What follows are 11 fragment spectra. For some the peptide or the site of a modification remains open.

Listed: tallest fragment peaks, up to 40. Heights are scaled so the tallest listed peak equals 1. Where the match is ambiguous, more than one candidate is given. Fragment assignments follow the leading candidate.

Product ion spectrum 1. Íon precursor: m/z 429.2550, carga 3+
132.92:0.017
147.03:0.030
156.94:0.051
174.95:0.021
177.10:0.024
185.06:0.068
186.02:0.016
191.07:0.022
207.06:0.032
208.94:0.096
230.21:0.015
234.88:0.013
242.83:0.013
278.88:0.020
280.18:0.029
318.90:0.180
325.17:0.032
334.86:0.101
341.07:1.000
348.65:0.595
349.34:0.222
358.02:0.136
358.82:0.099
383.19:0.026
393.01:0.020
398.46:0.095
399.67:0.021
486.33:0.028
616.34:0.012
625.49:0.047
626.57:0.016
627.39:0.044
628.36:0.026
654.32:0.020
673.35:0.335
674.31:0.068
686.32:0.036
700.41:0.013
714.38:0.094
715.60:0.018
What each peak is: none made
Candidate: no confident match
Observed mass: 1284.743 Da

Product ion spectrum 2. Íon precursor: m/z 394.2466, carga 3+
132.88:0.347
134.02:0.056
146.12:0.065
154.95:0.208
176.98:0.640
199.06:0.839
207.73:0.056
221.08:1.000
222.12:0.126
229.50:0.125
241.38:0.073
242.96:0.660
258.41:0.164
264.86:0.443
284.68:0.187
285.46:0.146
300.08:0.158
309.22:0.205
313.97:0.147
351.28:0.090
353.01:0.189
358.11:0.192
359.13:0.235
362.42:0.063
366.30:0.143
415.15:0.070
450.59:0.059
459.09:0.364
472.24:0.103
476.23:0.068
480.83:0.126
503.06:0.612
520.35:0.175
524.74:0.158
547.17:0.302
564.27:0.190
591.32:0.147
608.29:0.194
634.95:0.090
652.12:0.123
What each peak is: none made
Candidate: unassigned
Observed mass: 1179.718 Da

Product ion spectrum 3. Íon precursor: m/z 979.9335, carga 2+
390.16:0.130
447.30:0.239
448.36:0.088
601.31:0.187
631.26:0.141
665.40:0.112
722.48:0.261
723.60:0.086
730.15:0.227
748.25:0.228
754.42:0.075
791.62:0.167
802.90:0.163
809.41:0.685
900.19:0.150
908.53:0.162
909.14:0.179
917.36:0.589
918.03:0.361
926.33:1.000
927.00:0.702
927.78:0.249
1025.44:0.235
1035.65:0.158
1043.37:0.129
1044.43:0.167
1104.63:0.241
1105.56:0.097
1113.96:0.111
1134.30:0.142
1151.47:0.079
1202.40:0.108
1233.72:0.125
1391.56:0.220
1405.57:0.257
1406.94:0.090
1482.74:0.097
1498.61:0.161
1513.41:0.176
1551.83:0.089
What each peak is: none made
Candidate: unidentified
Observed mass: 1957.852 Da

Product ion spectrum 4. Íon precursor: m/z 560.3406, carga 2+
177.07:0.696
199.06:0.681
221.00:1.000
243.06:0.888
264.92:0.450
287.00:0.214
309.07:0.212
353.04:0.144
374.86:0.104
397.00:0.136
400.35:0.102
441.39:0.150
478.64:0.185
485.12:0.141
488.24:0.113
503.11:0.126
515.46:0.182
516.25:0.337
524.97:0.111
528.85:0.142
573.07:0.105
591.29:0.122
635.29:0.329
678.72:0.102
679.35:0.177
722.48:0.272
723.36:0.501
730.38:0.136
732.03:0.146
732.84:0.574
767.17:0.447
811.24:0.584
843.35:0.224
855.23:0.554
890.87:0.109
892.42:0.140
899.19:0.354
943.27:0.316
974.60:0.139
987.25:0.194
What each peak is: none made
Candidate: none found
Observed mass: 1118.667 Da

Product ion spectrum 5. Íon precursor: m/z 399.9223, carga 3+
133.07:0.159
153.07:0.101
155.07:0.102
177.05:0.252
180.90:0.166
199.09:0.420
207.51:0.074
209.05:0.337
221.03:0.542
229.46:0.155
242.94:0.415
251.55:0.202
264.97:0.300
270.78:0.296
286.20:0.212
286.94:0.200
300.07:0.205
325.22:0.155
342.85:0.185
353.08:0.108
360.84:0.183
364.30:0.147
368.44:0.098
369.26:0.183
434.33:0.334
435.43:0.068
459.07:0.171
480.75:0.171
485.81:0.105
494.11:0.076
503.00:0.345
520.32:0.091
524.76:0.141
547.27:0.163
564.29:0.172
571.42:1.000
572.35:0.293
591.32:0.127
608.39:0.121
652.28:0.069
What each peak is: none made
Candidate: no peptide assigned
Observed mass: 1196.745 Da

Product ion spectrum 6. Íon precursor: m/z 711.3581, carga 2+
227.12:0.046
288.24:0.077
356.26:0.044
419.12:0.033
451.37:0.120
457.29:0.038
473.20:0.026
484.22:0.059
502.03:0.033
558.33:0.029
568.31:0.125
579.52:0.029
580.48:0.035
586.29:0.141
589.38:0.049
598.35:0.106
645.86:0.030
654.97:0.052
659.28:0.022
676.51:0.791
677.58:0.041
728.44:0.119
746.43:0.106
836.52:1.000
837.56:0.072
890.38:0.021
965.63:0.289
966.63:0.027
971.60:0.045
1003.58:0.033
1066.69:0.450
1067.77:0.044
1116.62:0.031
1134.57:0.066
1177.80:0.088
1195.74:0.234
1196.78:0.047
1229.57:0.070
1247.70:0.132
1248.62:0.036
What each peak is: none made
Candidate: unassigned
Observed mass: 1420.702 Da

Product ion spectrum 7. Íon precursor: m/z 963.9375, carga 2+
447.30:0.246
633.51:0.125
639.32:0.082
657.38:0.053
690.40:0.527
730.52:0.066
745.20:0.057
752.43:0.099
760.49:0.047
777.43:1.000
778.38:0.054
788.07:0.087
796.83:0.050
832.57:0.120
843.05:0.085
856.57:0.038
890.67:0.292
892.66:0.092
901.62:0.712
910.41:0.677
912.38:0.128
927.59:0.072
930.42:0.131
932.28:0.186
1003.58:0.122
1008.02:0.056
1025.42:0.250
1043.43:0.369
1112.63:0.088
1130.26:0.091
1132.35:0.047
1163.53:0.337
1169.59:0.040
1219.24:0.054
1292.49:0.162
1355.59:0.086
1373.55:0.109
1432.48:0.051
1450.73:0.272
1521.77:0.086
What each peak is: none made
Candidate: no reliable match
Observed mass: 1925.860 Da

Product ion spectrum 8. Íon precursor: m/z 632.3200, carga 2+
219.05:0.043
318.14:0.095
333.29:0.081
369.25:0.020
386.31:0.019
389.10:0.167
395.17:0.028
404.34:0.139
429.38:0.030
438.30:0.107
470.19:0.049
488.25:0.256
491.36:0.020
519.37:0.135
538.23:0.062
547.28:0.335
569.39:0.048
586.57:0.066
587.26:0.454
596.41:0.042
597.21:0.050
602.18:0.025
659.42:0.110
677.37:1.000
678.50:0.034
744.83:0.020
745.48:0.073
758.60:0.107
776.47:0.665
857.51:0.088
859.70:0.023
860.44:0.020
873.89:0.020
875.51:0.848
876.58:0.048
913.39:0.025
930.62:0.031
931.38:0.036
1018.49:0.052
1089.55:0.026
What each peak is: none made
Candidate: none found
Observed mass: 1262.625 Da

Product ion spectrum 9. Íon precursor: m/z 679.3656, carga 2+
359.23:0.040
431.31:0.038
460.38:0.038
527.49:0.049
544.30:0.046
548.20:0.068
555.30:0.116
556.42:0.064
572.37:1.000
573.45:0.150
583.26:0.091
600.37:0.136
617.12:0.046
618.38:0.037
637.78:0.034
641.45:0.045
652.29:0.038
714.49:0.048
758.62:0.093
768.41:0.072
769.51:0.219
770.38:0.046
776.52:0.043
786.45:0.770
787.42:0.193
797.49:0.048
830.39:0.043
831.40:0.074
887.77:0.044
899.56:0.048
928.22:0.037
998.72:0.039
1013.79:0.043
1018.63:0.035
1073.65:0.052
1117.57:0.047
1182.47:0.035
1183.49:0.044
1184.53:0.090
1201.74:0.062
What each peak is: none made
Candidate: no peptide assigned
Observed mass: 1356.717 Da

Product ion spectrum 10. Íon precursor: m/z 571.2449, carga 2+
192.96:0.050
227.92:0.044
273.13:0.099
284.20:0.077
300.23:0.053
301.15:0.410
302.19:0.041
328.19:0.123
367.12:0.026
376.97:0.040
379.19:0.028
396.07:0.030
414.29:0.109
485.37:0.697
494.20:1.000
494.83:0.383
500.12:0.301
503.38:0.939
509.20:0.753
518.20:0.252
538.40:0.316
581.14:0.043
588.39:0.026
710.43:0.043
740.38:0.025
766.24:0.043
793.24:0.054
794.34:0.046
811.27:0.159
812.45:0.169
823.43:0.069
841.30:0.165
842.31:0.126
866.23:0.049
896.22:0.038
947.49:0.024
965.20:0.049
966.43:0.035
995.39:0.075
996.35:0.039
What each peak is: none made
Candidate: unassigned
Observed mass: 1140.475 Da

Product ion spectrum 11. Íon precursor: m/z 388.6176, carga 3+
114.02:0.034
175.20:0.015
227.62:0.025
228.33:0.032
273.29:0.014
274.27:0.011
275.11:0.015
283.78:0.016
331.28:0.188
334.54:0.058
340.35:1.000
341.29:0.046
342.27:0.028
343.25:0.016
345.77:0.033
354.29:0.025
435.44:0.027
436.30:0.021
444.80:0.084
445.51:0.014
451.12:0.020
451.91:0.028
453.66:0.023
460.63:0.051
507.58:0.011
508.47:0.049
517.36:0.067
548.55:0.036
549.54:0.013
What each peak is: none made
Candidate: not identified
Observed mass: 1162.831 Da

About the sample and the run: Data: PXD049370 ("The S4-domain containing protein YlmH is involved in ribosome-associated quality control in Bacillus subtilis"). The sample was taken from Bacillus subtilis subsp. subtilis str. 168. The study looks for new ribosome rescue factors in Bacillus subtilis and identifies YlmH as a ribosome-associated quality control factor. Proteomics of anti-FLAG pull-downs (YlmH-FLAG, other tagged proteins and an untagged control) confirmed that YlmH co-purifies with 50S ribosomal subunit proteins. The peptides result from digestion with trypsin. The instrument in this experiment was Q Exactive Plus. Fragment tolerance: 0.5 m/z.